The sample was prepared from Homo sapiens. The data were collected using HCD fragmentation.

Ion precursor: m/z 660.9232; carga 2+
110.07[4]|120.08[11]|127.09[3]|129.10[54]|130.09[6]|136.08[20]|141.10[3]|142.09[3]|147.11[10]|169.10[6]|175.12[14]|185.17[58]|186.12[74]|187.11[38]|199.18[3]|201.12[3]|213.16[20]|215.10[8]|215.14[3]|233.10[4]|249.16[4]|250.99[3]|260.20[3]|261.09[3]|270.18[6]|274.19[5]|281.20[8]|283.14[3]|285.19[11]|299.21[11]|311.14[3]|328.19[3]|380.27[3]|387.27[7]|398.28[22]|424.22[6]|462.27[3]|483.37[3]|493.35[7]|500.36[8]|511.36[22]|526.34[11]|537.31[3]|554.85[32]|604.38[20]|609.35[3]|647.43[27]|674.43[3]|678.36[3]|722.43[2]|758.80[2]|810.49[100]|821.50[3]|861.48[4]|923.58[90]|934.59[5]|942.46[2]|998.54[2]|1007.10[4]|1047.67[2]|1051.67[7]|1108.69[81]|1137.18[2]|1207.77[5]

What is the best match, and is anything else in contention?
IVGKIYFLLVR
How sure: secure, 99%

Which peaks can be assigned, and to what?
imm F	120.08
imm Y	136.08
y1	175.12
a2	185.17
internal GK	186.12
b2	213.16
b3	270.18
y2	274.19
internal YF-CO	283.14
internal VGK	285.19
internal GKI	299.21
internal YF	311.14
b4-H2O	380.27
y3	387.27
b4	398.28
internal IYF	424.22
internal GKIY	462.27
a5	483.37
b5-H2O	493.35
y4	500.36
b5	511.36
y8^2	526.34
internal IYFL	537.31
y9^2	554.85
y10^2	604.38
y5	647.43
b6	674.43
y6	810.49
b7	821.50
y7	923.58
b8	934.59
y8	1051.67
y9	1108.69
y10	1207.77

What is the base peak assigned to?
Ion y6 is the peak at m/z 810.49: the last 6 residues (YFLLVR), charge 1+.

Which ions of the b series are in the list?
b2, b3, b4, b5, b6, b7 and b8.

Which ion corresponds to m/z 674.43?
m/z 674.43 is identified as b6, representing the first 6 residues (IVGKIY), charge 1+.

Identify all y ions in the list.
y1, y2, y3, y4, y5, y6, y7, y8, y9 and y10.